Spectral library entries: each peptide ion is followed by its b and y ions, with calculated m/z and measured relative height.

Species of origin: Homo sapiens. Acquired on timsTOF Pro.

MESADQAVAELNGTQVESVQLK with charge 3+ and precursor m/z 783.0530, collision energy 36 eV
[261.090,41] [b2+]
[348.122,17] [b3+]
[388.255,100] [y3+]
[419.159,42] [b4+]
[465.766,73] [y8++]
[487.324,49] [y4+]
[516.290,32] [y9++]
[534.186,22] [b5+]
[574.356,39] [y5+]
[601.822,55] [y11++]
[662.245,51] [b6+]
[703.398,80] [y6+]
[733.282,85] [b7+]
[802.467,91] [y7+]
[807.938,53] [y15++]
[832.351,65] [b8+]
[903.388,24] [b9+]
[907.486,48] [y17++]
[930.525,17] [y8+]
[1031.573,33] [y9+]
[1032.430,22] [b10+]
[1088.595,33] [y10+]
[1145.514,13] [b11+]
[1202.638,34] [y11+]
[1259.557,58] [b12+]
[1315.722,13] [y12+]
[1417.626,6] [b14+]

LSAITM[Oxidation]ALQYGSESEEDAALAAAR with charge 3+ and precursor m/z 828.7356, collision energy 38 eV
[201.123,77] [b2+]
[246.156,63] [y2+]
[388.230,68] [y4+]
[501.314,19] [y5+]
[572.352,100] [y6+]
[633.328,47] [b6+]
[643.389,70] [y7+]
[704.365,25] [b7+]
[758.416,28] [y8+]
[817.449,16] [b8+]
[887.458,52] [y9+]
[945.507,56] [b9+]
[1016.501,37] [y10+]
[1103.533,31] [y11+]
[1108.571,19] [b10+]
[1165.592,39] [b11+]
[1232.575,22] [y12+]
[1376.629,55] [y14+]

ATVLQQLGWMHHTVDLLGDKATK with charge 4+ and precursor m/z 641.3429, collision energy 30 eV
[272.160,61] [b3+]
[366.716,84] [y7++]
[385.245,44] [b4+]
[423.258,84] [y8++]
[447.293,53] [y4+]
[480.772,72] [y9++]
[513.303,100] [b5+]
[580.830,61] [y11++]
[619.341,47] [y6+]
[633.327,7] [b11++]
[641.362,67] [b6+]
[717.889,58] [y13++]
[732.425,17] [y7+]
[783.409,57] [y14++]
[845.509,56] [y8+]
[859.428,57] [b15++]
[876.448,6] [y15++]
[904.959,36] [y16++]
[915.970,39] [b16++]
[960.536,79] [y9+]
[961.501,60] [y17++]
[1025.531,30] [y18++]
[1059.604,34] [y10+]
[1089.560,41] [y19++]
[1565.810,6] [y14+]

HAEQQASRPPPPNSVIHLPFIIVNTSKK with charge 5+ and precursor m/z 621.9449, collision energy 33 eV
[275.208,48] [y2+]
[338.146,41] [b3+]
[362.240,73] [y3+]
[454.720,68] [b8++]
[463.287,32] [y4+]
[466.204,48] [b4+]
[503.247,69] [b9++]
[551.773,49] [b10++]
[573.848,45] [y10++]
[577.330,41] [y5+]
[600.299,14] [b11++]
[630.390,30] [y11++]
[665.300,27] [b6+]
[676.399,39] [y6+]
[749.363,46] [b14++]
[752.332,23] [b7+]
[755.461,54] [y13++]
[789.483,31] [y7+]
[798.898,52] [b15++]
[855.440,100] [b16++]
[908.433,24] [b8+]
[923.969,49] [b17++]
[1146.688,18] [y10+]

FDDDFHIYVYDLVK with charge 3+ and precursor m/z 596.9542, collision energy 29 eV
[359.265,29] [y3+]
[389.146,45] [b6++]
[474.292,44] [y4+]
[493.157,48] [b4+]
[575.319,100] [y9++]
[637.356,36] [y5+]
[648.853,42] [y10++]
[715.799,49] [b11++]
[736.424,51] [y6+]
[763.880,49] [y12++]
[777.284,40] [b6+]
[821.393,52] [y13++]
[821.875,76] [b13++]
[899.487,4] [y7+]
[1012.571,18] [y8+]
[1149.630,18] [y9+]

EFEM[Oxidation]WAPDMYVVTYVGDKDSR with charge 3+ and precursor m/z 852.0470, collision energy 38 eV
[262.151,37] [y2+]
[277.118,100] [b2+]
[377.178,35] [y3+]
[388.698,30] [y7++]
[406.161,91] [b3+]
[505.273,56] [y4+]
[553.196,53] [b4+]
[570.288,15] [y10++]
[620.300,39] [y5+]
[677.321,85] [y6+]
[701.354,61] [y12++]
[739.276,46] [b5+]
[766.874,64] [y13++]
[776.390,44] [y7+]
[810.313,62] [b6+]
[824.388,40] [y14++]
[872.914,80] [y15++]
[908.433,53] [y16++]
[939.453,28] [y8+]
[1001.472,62] [y17++]
[1040.501,36] [y9+]
[1074.990,47] [y18++]
[1139.569,78] [y10+]
[1153.433,17] [b9+]
[1238.638,12] [y11+]
[1401.701,29] [y12+]

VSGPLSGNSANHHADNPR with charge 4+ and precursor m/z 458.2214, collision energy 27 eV
[272.172,19] [y2+]
[386.215,38] [y3+]
[501.242,47] [y4+]
[559.758,63] [y10++]
[572.279,86] [y5+]
[645.290,78] [y12++]
[688.806,100] [y13++]
[709.338,36] [y6+]
[745.348,46] [y14++]
[960.439,7] [y8+]
[1289.573,34] [y12+]

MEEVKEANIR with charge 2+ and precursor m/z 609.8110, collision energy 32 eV
[261.090,91] [b2+]
[390.133,45] [b3+]
[473.283,62] [y4+]
[489.201,62] [b4+]
[602.326,47] [y5+]
[617.296,77] [b5+]
[730.421,86] [y6+]
[829.489,58] [y7+]
[958.532,100] [y8+]

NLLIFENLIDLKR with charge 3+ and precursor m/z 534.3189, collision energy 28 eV
[341.218,86] [b3+]
[416.298,17] [y3+]
[436.272,100] [y7++]
[531.325,59] [y4+]
[574.327,78] [y9++]
[630.869,52] [y10++]
[644.409,55] [y5+]
[687.411,88] [y11++]
[730.413,63] [b6+]
[757.493,75] [y6+]
[871.536,51] [y7+]
[1000.579,35] [y8+]
[1147.647,40] [y9+]
[1260.731,6] [y10+]

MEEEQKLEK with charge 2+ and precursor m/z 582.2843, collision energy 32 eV
[261.090,73] [b2+]
[389.239,68] [y3+]
[390.133,100] [b3+]
[517.334,68] [y4+]
[519.176,86] [b4+]
[645.393,68] [y5+]
[774.436,39] [y6+]
[775.329,69] [b6+]
[888.413,62] [b7+]
[903.478,21] [y7+]
[1032.521,48] [y8+]

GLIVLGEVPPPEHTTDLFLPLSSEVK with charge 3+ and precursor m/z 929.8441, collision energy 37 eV
[188.116,4] [y3++]
[246.181,13] [y2+]
[284.197,32] [b3+]
[383.265,89] [b4+]
[496.349,40] [b5+]
[549.288,23] [y5+]
[553.371,13] [b6+]
[662.372,23] [y6+]
[682.413,49] [b7+]
[759.425,34] [y7+]
[781.482,73] [b8+]
[872.509,32] [y8+]
[884.978,31] [b17++]
[906.973,31] [y16++]
[955.499,38] [y17++]
[958.512,51] [b18++]
[1004.025,100] [y18++]
[1053.560,56] [y19++]
[1118.081,22] [y20++]
[1146.592,35] [y21++]
[1201.683,18] [b12+]
[1203.134,28] [y22++]
[1247.688,21] [y11+]
[1252.668,18] [y23++]

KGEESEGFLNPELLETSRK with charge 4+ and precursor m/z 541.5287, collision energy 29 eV
[390.246,27] [y3+]
[423.756,80] [y7++]
[444.209,64] [b4+]
[491.294,38] [y4+]
[531.241,38] [b5+]
[536.803,100] [y9++]
[593.825,38] [y10++]
[620.336,82] [y5+]
[650.367,37] [y11++]
[660.284,43] [b6+]
[717.305,42] [b7+]
[733.420,48] [y6+]
[752.412,9] [y13++]
[846.504,38] [y7+]
[860.449,14] [y15++]
[864.373,23] [b8+]
[975.547,26] [y8+]
[977.457,23] [b9+]